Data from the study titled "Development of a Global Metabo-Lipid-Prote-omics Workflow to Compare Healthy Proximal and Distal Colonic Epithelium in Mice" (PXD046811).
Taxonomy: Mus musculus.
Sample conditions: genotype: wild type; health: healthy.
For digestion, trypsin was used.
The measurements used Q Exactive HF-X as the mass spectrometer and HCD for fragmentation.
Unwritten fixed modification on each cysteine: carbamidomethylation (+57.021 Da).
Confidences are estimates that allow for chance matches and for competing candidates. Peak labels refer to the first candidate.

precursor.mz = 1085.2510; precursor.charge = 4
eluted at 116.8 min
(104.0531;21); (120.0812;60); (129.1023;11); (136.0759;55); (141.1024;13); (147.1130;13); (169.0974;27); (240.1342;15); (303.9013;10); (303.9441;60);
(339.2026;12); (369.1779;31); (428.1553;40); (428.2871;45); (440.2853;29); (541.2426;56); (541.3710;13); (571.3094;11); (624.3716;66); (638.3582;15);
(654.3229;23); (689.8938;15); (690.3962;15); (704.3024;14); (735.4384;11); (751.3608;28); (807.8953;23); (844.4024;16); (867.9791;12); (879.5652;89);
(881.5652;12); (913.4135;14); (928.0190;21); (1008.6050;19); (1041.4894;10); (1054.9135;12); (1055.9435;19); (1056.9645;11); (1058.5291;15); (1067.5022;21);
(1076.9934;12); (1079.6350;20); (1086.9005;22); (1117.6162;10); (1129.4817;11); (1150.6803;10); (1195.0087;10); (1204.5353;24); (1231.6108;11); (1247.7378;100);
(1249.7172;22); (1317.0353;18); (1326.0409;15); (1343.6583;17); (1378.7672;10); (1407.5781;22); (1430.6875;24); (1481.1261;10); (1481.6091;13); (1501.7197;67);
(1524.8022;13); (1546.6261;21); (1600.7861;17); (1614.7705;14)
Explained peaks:
147.1130	y1 +K
428.2871	y4 +PAI
541.3710	y5 +L
879.5652	y8 +PLQ
440.2853	y8(2+)
1008.6050	y9 +E
1079.6350	y10 +A
1150.6803	y11 +A
1247.7378	y12 +P
624.3716	y12(2+)
1378.7672	y13 +M
689.8938	y13(2+)
1055.9435	b17(2+)
704.3024	b17(3+)
1129.4817	b18(2+) +F
1195.0087	b19(2+) +M
129.1023	y1-H2O
1317.0353	b21-NH3(2+)
141.1024	int. PA-CO
169.0974	int. PA
240.1342	int. PAA
339.2026	int. PLQ
369.1779	int. PAAE
104.0531	immonium M
120.0812	immonium F
136.0759	immonium Y
690.3962	y13(2+)+i
ID: KNSKFEECCQENTPMNIFMCTYFMPAAEPLQLPAIK (confidence 90%)
Formula: C190H293N47O57S6
Monoisotopic mass: 4336.9798 Da
Precursor mass error: -1.1 ppm
Explained intensity: 50%
Cleavages seen: 12 of 35
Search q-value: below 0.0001
Protein match: Vitamin D-binding protein (Gc, P21614)
Neutral mass: 4336.975 Da